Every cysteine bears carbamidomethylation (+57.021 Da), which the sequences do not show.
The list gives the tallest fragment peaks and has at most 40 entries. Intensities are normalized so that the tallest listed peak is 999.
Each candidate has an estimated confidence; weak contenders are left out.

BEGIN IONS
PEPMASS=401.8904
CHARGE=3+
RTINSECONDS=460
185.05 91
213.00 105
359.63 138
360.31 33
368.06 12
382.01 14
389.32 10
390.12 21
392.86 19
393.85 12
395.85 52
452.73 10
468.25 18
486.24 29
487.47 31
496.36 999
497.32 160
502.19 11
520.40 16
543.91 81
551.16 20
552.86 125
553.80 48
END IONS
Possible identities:
  VLNCGLGTTIR	99%
Elemental formula: C50H90N16O16S
Error: +4.3 ppm
Intensity explained: 77%
Source protein: Propionyl-CoA carboxylase beta chain, mitochondrial (Pccb, P07633)
Residues whose order the peaks leave open: N3-C4, G5-R11
Assigned peaks:
a(2) 185.05
b(2) 213.00
y(7)^2 359.63
p-18^3 395.85
y(9)^2 496.36
y(10)-18^2 543.91
y(10)^2 552.86

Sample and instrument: The analysed material came from Rattus norvegicus. Sample details: strain: Brown Norway; material: retina. enzyme=trypsin. Tandem mass spectra were obtained on LTQ Orbitrap Velos. Fragment masses are of low resolution, good to about 0.5 m/z.